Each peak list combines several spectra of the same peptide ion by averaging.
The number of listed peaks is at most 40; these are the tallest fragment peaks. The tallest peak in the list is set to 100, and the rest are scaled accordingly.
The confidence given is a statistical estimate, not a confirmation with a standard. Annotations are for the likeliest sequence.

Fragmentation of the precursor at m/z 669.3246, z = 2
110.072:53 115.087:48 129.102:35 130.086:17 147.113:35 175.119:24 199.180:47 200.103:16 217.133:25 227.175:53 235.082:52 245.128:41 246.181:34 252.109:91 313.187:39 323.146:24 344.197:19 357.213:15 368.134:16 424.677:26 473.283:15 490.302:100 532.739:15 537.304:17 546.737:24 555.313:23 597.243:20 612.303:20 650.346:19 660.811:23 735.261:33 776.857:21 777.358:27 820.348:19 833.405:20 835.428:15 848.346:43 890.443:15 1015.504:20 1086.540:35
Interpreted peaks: 147.113: y1 +K | 246.181: y2 +V | 490.302: y4 +PF | 1015.504: y8 | 1086.540: y9 +A | 612.303: y10++ +H | 252.109: b2 +NH | 323.146: b3 +A | 735.261: b6 +C[+57.0215]DH | 368.134: b6++ | 848.346: b7 +L | 424.677: b7++ | 546.737: b9++ +PF | 129.102: y1-H2O | 130.086: y1-NH3 | 235.082: b2-NH3 | 820.348: a7 | 660.811: p-NH3++ | 217.133: int. PF-CO | 245.128: int. PF | 344.197: int. PFV | 110.072: imm. H
Best hit: NHAC[+57.0215]DHLPFVK
Reliability: 99%
PTMs: carbamidomethylation on C4
Elemental formula: C59H88N18O16S
Monoisotopic mass: 1336.6346 Da
Residues whose order the peaks leave open: C4-H6, P8-F9

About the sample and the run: Sample origin: Escherichia coli. The fragmentation method was HCD.